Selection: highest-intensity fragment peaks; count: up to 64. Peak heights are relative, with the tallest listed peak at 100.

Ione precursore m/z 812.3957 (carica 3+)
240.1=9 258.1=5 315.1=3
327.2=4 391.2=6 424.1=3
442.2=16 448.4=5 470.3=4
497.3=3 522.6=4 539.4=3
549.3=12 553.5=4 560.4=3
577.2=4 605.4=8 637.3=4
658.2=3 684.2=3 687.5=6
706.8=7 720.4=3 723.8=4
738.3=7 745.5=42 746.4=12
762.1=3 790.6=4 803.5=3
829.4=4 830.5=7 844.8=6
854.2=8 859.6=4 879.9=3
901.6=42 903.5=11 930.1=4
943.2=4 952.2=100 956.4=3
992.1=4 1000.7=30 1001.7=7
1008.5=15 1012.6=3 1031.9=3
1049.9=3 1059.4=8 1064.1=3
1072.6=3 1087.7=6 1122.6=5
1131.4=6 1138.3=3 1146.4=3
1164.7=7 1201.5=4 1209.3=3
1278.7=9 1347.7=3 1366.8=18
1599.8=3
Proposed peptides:
* SSSGTLPVTMTNAEEDLRIEER [99%]
Elemental formula: C99H167N29O40S; Theoretical neutral mass: 2434.1646 Da; Share of listed intensity explained: 30%; Precursor neutral mass: 2434.165 Da
Fragment matches: 687.5 is y11++ | 803.5 is y13++ | 830.5 is b9+ | 854.2 is y14++ | 903.5 is y15++ | 952.2 is y16++ | 1008.5 is y17++ | 1059.4 is y8+ or y18++ | 1087.7 is y19++

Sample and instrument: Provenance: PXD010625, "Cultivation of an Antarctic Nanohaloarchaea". The sample: run type: fraction series; organism: Candidatus Nanohaloarchaeum antarcticus with Halorubrum lacusprofundi (enrichment co-culture); material: cells (whole cell protein extract); extract: SDS-PAGE gel slice, in-gel trypsin digest; fraction: gel slice 52-95 kDa. Proteins were subjected to digestion with trypsin. Acquisition was done on Orbitrap Fusion Lumos. Fragment tolerance: 0.5 m/z.